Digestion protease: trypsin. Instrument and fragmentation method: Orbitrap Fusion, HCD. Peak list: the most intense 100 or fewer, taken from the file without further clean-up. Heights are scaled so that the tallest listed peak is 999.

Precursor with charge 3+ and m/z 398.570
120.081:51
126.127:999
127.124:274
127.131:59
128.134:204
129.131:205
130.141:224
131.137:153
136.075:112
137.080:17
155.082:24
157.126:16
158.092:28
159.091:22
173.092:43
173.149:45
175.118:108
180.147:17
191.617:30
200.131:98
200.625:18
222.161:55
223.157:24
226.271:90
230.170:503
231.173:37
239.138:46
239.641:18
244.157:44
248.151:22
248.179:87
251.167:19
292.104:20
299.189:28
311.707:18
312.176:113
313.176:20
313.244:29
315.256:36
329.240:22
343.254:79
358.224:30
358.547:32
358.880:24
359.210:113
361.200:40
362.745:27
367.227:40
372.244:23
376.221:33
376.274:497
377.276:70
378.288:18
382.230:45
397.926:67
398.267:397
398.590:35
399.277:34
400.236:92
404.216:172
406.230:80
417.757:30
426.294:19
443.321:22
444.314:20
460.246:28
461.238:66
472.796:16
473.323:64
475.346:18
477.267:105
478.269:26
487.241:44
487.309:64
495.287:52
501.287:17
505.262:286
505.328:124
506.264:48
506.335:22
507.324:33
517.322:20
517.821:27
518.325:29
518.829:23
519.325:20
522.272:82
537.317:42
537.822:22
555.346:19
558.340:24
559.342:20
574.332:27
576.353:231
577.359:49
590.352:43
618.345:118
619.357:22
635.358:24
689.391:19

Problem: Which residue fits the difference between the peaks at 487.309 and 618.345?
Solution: The gap is 131.036, which matches methionine (M), residue mass 131.040.

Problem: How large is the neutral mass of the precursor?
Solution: From (m/z − 1.00728) × 3 we get 1192.688 Da.

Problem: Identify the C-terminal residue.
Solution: K = lysine.

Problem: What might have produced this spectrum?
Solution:
- (tmt)-VGTMAEK(tmt)	near certain, 98%

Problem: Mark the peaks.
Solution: 376.274 -> y1 | 505.328 -> y2 | 576.353 -> y3 | 329.240 -> b1 | 487.309 -> b3 | 618.345 -> b4 | 689.391 -> b5 | 244.157 -> y2-H2O++ | 558.340 -> y3-H2O | 590.352 -> a4 | 230.170 -> tag ion | 126.127 -> reporter ion | 127.124 -> reporter ion | 127.131 -> reporter ion | 128.134 -> reporter ion | 129.131 -> reporter ion | 130.141 -> reporter ion | 131.137 -> reporter ion | 231.173 -> tag ion iso1 | 377.276 -> y1 iso1 | 506.335 -> y2 iso1 | 577.359 -> y3 iso1

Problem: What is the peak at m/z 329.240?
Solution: The peak at m/z 329.240 is assigned to b1, which represents the first residue (V), charge 1+.